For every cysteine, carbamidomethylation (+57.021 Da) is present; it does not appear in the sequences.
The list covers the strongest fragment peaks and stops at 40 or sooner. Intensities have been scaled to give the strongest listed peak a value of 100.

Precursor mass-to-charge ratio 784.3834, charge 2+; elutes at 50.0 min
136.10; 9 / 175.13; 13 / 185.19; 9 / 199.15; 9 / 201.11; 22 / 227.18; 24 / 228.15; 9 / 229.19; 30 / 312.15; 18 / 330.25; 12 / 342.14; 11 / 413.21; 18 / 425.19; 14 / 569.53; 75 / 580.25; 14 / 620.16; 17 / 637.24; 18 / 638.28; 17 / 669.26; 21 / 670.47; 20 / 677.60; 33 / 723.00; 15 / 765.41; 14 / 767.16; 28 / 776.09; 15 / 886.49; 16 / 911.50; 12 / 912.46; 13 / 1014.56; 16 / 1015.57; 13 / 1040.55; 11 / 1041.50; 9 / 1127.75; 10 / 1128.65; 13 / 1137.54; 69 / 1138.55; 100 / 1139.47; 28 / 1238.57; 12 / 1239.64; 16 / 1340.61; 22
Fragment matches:
175.13: y1+
201.11: a2+
229.19: b2+
312.15: y2+ or b3-H2O+
330.25: b3+
413.21: b4-H2O+
425.19: y3+
569.53: y9++
620.16: y10++
669.26: y5+
765.41: y6-NH3+
911.50: y7+
1040.55: y8+
1041.50: y8+ iso1
1137.54: y9+
1238.57: y10+ or b11-H2O+
Suggested sequence: VETTPEEIEDLHR
Confidence: 99%
Chemical formula: C66H106N18O26
Theoretical neutral mass: 1566.7526 Da
Precursor error: -0.2 ppm
Explained intensity: 43%
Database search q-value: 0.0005
From protein: Epoxide hydrolase (ephx1, Q7ZVB4)
Measured neutral mass: 1566.752 Da

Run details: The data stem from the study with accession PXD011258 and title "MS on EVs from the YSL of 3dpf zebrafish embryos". The sample was prepared from Danio rerio. The study characterises extracellular vesicles (exosomes) in zebrafish using CD63-pHluorin as a marker. EVs from cultured zebrafish fibroblasts were profiled first. Then EVs from dissociated 3 dpf embryos expressing CD63-pHluorin in the yolk syncytial layer were enriched by GFP-trap and compared with a background pull-down from non-expressing control embryos. Enzymatic digestion was performed using trypsin. The measurements used LTQ Orbitrap as the mass spectrometer and HCD for fragmentation. Fragment masses are of low resolution, good to about 0.5 m/z.